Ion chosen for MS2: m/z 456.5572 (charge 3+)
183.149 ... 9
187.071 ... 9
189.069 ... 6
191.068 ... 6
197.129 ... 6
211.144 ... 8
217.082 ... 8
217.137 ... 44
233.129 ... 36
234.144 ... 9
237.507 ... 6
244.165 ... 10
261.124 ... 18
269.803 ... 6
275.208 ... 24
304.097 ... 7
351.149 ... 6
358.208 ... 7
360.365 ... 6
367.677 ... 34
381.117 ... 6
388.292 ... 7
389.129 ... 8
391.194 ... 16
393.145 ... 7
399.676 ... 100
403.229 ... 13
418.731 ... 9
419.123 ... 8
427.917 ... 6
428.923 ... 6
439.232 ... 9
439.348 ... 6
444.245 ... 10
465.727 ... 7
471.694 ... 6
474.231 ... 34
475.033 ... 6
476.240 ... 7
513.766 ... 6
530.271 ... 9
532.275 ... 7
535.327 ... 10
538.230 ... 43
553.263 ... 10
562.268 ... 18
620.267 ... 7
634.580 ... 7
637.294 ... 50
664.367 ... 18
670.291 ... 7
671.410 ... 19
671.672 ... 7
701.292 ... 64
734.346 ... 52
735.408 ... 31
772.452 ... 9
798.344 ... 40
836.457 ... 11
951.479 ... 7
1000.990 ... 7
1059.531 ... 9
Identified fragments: 217.137: a2, 275.208: y2, 388.292: y3, 418.731: y7^2, 444.245: y8-CH4SO^2, 476.240: y8^2, 530.271: y10-CH4SO^2, 535.327: y4, 553.263: y10-H2O^2, 562.268: y10^2, 664.367: y5, 671.410: y6-CH4SO, 735.408: y6, 772.452: y7-CH4SO, 836.457: y7, 951.479: y8, 1059.531: y10-CH4SO
Candidate sequences: {"LMGDDTAEM[Oxidation]IKK": 0.99}
Elemental formula: C56H98N14O21S2 | Monoisotopic mass: 1366.6472 Da | Intensity explained: 26% | Cleavages seen: 8 of 11 | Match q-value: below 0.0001 | Protein: Transcriptional regulator, putative (CT0903, Q8KDZ1) | Residues: 160-171 | Taxon: Chlorobaculum tepidum | Precursor neutral mass: 1366.650 Da

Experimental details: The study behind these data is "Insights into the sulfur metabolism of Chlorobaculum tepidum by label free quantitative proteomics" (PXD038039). Material from Chlorobaculum tepidum TLS was analysed. Experimental condition: material: whole cell lysate; time: 20 hours post incubation. Enzyme: trypsin. MS2 fragmentation method: HCD.